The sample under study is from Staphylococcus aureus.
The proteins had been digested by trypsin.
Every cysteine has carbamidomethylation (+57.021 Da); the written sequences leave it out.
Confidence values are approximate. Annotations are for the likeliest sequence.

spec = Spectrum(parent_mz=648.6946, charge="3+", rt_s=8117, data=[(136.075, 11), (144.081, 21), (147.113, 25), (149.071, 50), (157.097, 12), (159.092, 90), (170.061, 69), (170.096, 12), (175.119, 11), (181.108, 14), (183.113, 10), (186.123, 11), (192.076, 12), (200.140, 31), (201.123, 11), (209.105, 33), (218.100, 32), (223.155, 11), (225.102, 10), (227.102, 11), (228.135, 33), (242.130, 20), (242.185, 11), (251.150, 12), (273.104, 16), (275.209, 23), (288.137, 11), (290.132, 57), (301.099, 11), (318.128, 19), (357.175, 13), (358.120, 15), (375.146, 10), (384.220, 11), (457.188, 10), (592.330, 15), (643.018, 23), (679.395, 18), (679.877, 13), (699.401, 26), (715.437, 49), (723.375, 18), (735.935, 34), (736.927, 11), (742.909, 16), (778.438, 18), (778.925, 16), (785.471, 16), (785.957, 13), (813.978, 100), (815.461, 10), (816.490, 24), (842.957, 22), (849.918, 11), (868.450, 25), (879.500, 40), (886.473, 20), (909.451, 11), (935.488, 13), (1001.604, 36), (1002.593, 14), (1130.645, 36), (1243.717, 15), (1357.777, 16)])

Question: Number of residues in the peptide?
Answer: Its length is 17 residues.

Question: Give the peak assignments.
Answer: {"y1 +K": 147.113, "y2 +K": 275.209, "y6": 715.437, "y7 +T": 816.490, "y9 +GK": 1001.604, "y10 +E": 1130.645, "y11 +L": 1243.717, "y12 +N": 1357.777, "y12++": 679.395, "y13++ +L": 735.935, "y14++ +V": 785.471, "y15++ +G": 813.978, "y16++ +M": 879.500, "b2 +WM": 318.128, "b3 +G": 375.146, "a2": 290.132, "prec-NH3+++": 643.018, "int GV": 157.097, "int GK": 186.123, "int LN-CO": 200.140, "int PE": 227.102, "int LN": 228.135, "int MGV": 288.137, "imm(W)": 159.092}

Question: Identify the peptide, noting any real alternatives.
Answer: WMGVLNLEGKTPETLKK
Chance of being right: 99%
Runners-up: none in contention

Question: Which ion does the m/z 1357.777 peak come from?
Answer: m/z 1357.777 corresponds to y12, i.e. the last 12 residues (NLEGKTPETLKK), charge 1+.

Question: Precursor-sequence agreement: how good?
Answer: Calc. m/z 648.6923, error +3.6 ppm.

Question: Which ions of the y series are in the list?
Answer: y1, y2, y6, y7, y9, y10, y11, y12, y13, y14, y15 and y16.

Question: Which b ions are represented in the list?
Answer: b2 and b3.